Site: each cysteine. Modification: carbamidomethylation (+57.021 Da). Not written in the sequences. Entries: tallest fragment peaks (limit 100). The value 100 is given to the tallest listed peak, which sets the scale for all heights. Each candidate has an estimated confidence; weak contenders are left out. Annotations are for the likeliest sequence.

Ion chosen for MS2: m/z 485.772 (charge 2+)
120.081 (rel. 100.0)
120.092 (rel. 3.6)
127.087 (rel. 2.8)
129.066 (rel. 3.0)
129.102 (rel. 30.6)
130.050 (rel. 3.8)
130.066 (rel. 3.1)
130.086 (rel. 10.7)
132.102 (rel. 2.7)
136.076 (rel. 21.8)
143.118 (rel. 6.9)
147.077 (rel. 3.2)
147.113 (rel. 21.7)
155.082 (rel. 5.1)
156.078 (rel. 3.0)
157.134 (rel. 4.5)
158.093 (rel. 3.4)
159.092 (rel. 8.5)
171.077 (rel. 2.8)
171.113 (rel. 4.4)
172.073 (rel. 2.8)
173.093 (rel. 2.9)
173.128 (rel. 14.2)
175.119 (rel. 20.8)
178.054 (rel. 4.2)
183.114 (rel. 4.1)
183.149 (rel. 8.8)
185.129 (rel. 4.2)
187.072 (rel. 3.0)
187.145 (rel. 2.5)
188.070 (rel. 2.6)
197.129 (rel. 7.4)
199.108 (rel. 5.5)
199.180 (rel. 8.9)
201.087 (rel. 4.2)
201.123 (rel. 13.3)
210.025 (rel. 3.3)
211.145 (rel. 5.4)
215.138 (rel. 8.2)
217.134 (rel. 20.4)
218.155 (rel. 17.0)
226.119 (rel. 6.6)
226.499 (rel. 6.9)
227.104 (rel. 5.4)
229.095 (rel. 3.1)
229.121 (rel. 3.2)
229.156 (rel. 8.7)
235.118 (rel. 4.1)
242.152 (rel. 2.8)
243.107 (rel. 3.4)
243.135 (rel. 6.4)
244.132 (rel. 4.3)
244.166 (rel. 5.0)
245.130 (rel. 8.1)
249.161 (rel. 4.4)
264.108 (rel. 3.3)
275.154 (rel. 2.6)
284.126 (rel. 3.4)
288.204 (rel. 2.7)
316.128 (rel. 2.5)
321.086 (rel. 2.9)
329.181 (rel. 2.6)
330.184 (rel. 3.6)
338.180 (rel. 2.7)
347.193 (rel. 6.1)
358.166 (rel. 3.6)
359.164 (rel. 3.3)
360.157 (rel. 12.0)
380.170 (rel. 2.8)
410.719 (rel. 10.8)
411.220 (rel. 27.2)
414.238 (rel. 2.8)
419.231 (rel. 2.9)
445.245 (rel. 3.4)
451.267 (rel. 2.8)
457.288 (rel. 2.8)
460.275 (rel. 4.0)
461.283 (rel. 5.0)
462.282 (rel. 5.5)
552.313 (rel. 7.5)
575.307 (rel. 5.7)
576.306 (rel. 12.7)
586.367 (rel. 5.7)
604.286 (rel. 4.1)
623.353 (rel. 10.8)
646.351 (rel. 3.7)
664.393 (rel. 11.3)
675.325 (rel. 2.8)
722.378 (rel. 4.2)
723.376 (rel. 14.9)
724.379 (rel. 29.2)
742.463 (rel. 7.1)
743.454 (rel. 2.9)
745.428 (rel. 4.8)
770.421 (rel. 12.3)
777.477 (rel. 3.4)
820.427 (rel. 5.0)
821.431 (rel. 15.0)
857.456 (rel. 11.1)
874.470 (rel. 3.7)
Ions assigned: y1 175.119, y2 338.180, y3 451.267, y4 552.313, y5 623.353, y6 770.421, y7 857.456, b2 201.123, b4 419.231, y1-NH3 158.093, b2-H2O 183.114, b3-H2O 330.184, a2 173.128, immonium F 120.081, immonium Y 136.076
Peptide: LSFATLYR (confidence 0.99)
Calculated monoisotopic mass: 969.5284 Da; Explained intensity: 30%; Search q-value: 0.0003; Precursor neutral mass: 969.529 Da

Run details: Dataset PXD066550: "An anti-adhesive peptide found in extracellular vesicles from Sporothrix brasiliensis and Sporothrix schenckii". The material is from Sporothrix sp. The peptides come from proteins digested with trypsin. Fragment spectra were generated by HCD and measured on Orbitrap Exploris 480.